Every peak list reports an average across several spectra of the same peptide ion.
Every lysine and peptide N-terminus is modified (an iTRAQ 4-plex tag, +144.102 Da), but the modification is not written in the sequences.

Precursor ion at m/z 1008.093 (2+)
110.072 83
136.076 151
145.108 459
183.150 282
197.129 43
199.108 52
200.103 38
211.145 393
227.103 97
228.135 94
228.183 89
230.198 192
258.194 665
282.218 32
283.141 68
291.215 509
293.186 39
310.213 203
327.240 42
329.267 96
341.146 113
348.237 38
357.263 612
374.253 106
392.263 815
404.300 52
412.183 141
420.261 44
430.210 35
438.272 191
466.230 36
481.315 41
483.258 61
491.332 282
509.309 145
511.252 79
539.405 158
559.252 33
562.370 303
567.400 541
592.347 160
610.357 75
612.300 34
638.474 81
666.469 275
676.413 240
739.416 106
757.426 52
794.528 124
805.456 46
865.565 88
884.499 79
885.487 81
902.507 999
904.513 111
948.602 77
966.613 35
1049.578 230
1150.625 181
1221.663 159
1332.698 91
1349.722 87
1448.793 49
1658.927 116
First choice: LVPLVQATFPENAVTK, probability 99%
Elemental formula: C88[13C]6H155N21[15N]2O25 | Theoretical neutral mass: 2014.1706 Da | Residues the ladder does not order: P3-L4
Peak identities: 291.215 is y1 +K | 392.263 is y2 +T | 491.332 is y3 +V | 562.370 is y4 +A | 676.413 is y5 +N | 805.456 is y6 +E | 902.507 is y7 +P | 1049.578 is y8 +F | 1150.625 is y9 +T | 1221.663 is y10 +A | 1349.722 is y11 +Q | 1448.793 is y12 +V | 1658.927 is y14 +PL | 258.194 is b1 +L | 357.263 is b2 +V | 567.400 is b4 +PL | 666.469 is b5 +V | 794.528 is b6 +Q | 865.565 is b7 +A | 966.613 is b8 +T | 374.253 is y2-H2O | 884.499 is y7-H2O | 885.487 is y7-NH3 | 1332.698 is y11-NH3 | 948.602 is b8-H2O | 230.198 is a1 | 329.267 is a2 | 539.405 is a4 | 638.474 is a5 | 183.150 is int(PL-CO) | 197.129 is int(VP) | 199.108 is int(PE-CO) | 200.103 is int(QA) | 211.145 is int(PL) | 227.103 is int(PE) | 228.135 is int(VQ) | 310.213 is int(VPL) | 341.146 is int(PEN) | 412.183 is int(PENA) | 438.272 is int(PLVQ) | 509.309 is int(PLVQA) | 511.252 is int(PENAV) | 610.357 is int(PLVQAT) | 612.300 is int(PENAVT) | 145.108 is tag ion

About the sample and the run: The material is from Plasmodium falciparum. Fragmentation used: HCD.